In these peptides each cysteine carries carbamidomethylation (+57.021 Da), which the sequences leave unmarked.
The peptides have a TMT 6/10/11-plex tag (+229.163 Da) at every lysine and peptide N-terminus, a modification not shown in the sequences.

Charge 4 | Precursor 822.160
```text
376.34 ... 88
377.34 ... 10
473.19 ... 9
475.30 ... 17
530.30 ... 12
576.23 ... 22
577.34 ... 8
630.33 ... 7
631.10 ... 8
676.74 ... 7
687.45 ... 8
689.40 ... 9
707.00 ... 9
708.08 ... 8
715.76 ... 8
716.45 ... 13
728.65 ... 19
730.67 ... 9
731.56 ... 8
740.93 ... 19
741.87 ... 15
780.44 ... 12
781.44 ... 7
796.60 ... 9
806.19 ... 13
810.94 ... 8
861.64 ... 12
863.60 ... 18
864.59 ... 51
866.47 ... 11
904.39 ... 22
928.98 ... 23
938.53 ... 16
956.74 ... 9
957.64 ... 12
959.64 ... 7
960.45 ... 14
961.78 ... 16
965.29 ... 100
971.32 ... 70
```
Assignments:
376.34	y1
475.30	y2
576.23	y3
689.40	y4
630.33	y10^2
687.45	y11^2
715.76	y12^2
780.44	y13^2
473.19	b3
960.45	b7
956.74	b15^2
377.34	y1+i
577.34	y3+i
Match: SGVDSWVCCAEFVEGNPASSEVLTVK, probability 90%
PTMs: only the fixed ones
Chemical formula: C137[13C]8H227N33[15N]2O47S2
Calculated mass: 3284.6099 Da
Intensity explained: 30%
Measured neutral mass: 3284.611 Da
Specificity: one end was not made by the enzyme
Residues the ladder does not order: S1-V3, D4-V7, C8-V13, P17-V22

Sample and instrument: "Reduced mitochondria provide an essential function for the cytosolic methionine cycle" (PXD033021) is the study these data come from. The sample analysed here came from Paratrimastix pyriformis. Proteolysis: trypsin. The peptide ions were fragmented by CID; the mass spectrometer was Orbitrap Fusion. Low-resolution MS/MS; allow 0.5 m/z on fragment masses.